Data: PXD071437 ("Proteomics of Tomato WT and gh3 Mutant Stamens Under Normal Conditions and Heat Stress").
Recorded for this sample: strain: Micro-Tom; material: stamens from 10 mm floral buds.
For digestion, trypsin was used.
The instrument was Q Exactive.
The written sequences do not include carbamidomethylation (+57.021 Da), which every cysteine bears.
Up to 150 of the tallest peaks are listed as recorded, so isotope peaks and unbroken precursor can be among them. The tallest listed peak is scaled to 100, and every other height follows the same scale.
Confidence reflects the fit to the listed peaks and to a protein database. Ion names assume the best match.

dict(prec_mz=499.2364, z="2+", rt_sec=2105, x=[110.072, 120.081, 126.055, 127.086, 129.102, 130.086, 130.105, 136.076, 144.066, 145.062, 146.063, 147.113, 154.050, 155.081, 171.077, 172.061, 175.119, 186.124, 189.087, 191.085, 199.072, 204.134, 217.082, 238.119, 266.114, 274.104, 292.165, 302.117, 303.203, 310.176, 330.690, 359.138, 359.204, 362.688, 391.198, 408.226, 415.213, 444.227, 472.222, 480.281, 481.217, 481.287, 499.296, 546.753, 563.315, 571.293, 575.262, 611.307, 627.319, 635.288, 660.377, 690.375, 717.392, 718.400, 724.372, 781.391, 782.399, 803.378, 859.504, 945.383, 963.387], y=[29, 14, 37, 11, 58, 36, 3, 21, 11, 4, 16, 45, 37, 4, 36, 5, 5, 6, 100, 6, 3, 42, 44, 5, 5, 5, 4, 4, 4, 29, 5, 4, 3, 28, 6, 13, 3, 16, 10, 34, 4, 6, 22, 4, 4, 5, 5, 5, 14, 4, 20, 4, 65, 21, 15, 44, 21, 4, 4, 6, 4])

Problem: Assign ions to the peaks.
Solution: 147.113 y1 +K; 310.176 y2 +Y; 480.281 y4 +GL; 627.319 y5 +M(ox); 724.372 y6 +P; 362.688 y6^2+; 781.391 y7 +G; 391.198 y7^2+; 217.082 b2 +SE; 274.104 b3 +G; 129.102 y1-H2O; 130.086 y1-NH3; 292.165 y2-H2O; 563.315 y5-CH4SO; 330.690 y6-CH4SO^2+; 717.392 y7-CH4SO; 199.072 b2-H2O; 189.087 a2; 127.086 int(GP-CO); 155.081 int(GP); 302.117 int(GPM(ox)); 359.138 int(GPM(ox)G); 136.076 imm. Y; 130.105 y1-H2O 13C; 481.287 y4 13C; 718.400 y7-CH4SO 13C; 782.399 y7 13C

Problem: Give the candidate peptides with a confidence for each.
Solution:
1) SEGPM(ox)GLYK 0.99

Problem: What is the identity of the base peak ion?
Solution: The m/z 189.087 peak is a2, meaning the first 2 residues (SE), charge 1+, minus CO.

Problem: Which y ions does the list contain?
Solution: y1, y2, y4, y5, y6 and y7.